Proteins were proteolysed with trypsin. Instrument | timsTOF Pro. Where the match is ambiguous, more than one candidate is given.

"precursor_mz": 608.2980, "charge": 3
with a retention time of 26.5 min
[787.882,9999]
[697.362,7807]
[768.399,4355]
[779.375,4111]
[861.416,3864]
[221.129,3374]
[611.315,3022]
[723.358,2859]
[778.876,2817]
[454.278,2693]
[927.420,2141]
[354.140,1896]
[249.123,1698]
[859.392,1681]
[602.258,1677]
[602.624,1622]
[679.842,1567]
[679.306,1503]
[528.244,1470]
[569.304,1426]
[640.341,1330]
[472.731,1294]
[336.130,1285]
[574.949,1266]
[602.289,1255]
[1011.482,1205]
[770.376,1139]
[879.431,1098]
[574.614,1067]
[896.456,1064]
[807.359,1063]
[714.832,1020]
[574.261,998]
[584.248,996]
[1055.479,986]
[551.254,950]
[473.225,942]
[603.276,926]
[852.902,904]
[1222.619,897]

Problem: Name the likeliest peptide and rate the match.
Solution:
* TFESHPIDQAGADHGIK - 0.99

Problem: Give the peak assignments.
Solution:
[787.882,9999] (y15 2+)
[697.362,7807] (y7)
[768.399,4355] (y8)
[779.375,4111] (y15-NH3 2+)
[861.416,3864] (y16 2+)
[221.129,3374] (a2)
[611.315,3022] (y12 2+)
[723.358,2859] (y14 2+)
[778.876,2817] (y15-H2O 2+)
[454.278,2693] (y4)
[927.420,2141] (b8)
[354.140,1896] (ESH internal)
[249.123,1698] (b2)
[859.392,1681] (unassigned)
[602.258,1677] (b5)
[602.624,1622] (p-NH3 3+)
[679.842,1567] (y13 2+)
[679.306,1503] (unassigned)
[528.244,1470] (b9 2+)
[569.304,1426] (y5)
[640.341,1330] (y6)
[472.731,1294] (unassigned)
[336.130,1285] (ESH-H2O internal)
[574.949,1266] (y16 3+ M+1)
[602.289,1255] (p-H2O 3+)
[1011.482,1205] (y10)
[770.376,1139] (unassigned)
[879.431,1098] (y9-NH3)
[574.614,1067] (y16 3+)
[896.456,1064] (y9)
[807.359,1063] (unassigned)
[714.832,1020] (unassigned)
[574.261,998] (a5)
[584.248,996] (b5-H2O)
[1055.479,986] (b9)
[551.254,950] (unassigned)
[473.225,942] (unassigned)
[603.276,926] (unassigned)
[852.902,904] (y16-NH3 2+)
[1222.619,897] (unassigned)